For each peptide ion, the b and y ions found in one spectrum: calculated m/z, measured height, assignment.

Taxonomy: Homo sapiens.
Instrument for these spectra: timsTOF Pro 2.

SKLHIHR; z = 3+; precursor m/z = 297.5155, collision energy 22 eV
281.664	100 y4 2+
312.178	44 y2
329.218	9 b3
425.262	52 y3
562.321	40 y4
675.405	22 y5

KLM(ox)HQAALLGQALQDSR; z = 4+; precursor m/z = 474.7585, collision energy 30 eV
262.151	23 y2
327.673	32 b5 2+
363.192	46 b6 2+
377.178	33 y3
398.710	100 b7 2+
455.252	62 b8 2+
494.265	8 y9 2+
505.237	64 y4
511.794	74 b9 2+
526.281	53 b4
540.305	15 b10 2+
618.321	19 y5
689.358	9 y6
725.376	19 b6
796.413	18 b7
909.497	25 b8

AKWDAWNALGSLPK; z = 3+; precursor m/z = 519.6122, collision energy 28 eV
244.166	20 y2
307.697	66 y6 2+
357.250	45 y3
501.246	36 b4
501.303	59 y5
572.283	27 b5
614.387	100 y6
685.424	25 y7
758.362	10 b6
799.467	10 y8
872.405	21 b7
1171.611	19 y11

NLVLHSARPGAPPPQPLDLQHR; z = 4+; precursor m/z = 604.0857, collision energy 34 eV
327.203	44 b3
439.746	8 y7 2+
440.236	21 y3
446.262	20 b8 2+
523.299	33 b10 2+
553.320	97 y4
558.817	100 b11 2+
600.828	30 y10 2+
607.344	31 b12 2+
649.354	17 y11 2+
668.347	42 y5
781.432	7 y6
878.484	42 y7
891.516	10 b8
987.550	41 b19 2+
1006.543	7 y8
1103.596	23 y9
1116.627	20 b11
1200.648	20 y10
1213.680	16 b12

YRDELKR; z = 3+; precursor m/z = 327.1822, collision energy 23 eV
208.653	8 y3 2+
303.214	47 y2
320.172	16 b2
435.199	100 b3
545.341	33 y4
564.241	17 b4
660.367	16 y5

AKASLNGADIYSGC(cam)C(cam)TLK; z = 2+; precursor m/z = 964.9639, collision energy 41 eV
471.293	100 b5
521.275	32 y4
585.336	40 b6
738.327	21 y6
825.359	38 y7
828.421	36 b9
941.505	9 b10
988.423	20 y8
1101.507	21 y9
1104.568	9 b11
1216.534	25 y10
1248.622	10 b13
1344.592	27 y12
1458.635	27 y13
1658.751	55 y15
1669.731	59 b16

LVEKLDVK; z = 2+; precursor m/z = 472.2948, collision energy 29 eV
246.181	100 y2
470.297	11 b4
583.381	11 b5
602.387	52 y5
698.408	13 b6
731.430	11 y6
830.498	41 y7

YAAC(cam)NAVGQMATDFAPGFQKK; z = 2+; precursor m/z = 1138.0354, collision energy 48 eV
651.255	13 b6
704.409	69 y6
750.324	25 b7
922.515	68 y8
1066.444	69 b10
1137.482	42 b11
1138.589	100 y10
1525.747	16 y14
1624.815	12 y15